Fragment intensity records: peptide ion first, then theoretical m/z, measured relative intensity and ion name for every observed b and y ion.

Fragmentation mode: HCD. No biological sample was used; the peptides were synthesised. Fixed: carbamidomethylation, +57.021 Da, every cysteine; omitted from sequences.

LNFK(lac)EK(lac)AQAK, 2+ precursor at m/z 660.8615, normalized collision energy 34
* 147.113; 42.33 "y1"
* 218.150; 23.50 "y2"
* 228.134; 77.64 "b2"
* 346.208; 19.36 "y3"
* 375.203; 17.07 "b3"
* 417.246; 44.04 "y4"
* 473.764; 8.54 "y7++"
* 547.298; 18.33 "y8++"
* 552.290; 2.25 "b8++"
* 575.319; 2.97 "b4"
* 604.320; 9.66 "y9++"
* 617.362; 45.95 "y5"
* 704.361; 4.12 "b5"
* 746.404; 100.00 "y6"
* 946.520; 72.31 "y7"
* 1093.589; 58.11 "y8"
* 1103.573; 6.82 "b8"
* 1174.610; 9.63 "b9"
* 1207.632; 15.14 "y9"

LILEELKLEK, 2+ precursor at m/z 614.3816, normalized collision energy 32
* 147.113; 13.00 "y1"
* 227.175; 83.01 "b2"
* 276.155; 6.00 "y2"
* 340.259; 8.00 "b3"
* 389.239; 11.00 "y3"
* 444.755; 4.00 "y7++"
* 469.302; 3.00 "b4"
* 501.298; 52.98 "y8++"
* 517.334; 15.00 "y4"
* 557.840; 16.00 "y9++"
* 598.345; 5.00 "b5"
* 630.419; 15.00 "y5"
* 711.429; 2.00 "b6"
* 759.461; 29.00 "y6"
* 839.524; 2.00 "b7"
* 888.504; 43.99 "y7"
* 952.608; 3.00 "b8"
* 1001.588; 100.00 "y8"
* 1081.650; 3.00 "b9"
* 1114.672; 5.00 "y9"

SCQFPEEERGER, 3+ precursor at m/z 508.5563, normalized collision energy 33
* 175.119; 18.02 "y1"
* 181.095; 0.52 "y3++"
* 248.070; 22.86 "b2"
* 259.146; 3.39 "y4++"
* 304.162; 1.61 "y2"
* 323.667; 10.03 "y5++"
* 361.183; 4.31 "y3"
* 376.129; 6.77 "b3"
* 388.188; 10.68 "y6++"
* 452.710; 5.04 "y7++"
* 501.236; 100.00 "y8++"
* 517.284; 2.63 "y4"
* 523.197; 1.10 "b4"
* 574.770; 87.01 "y9++"
* 638.799; 73.83 "y10++"
* 646.327; 2.00 "y5"
* 718.815; 5.51 "y11++"
* 775.369; 1.55 "y6"
* 904.412; 0.84 "y7"
* 1001.465; 6.49 "y8"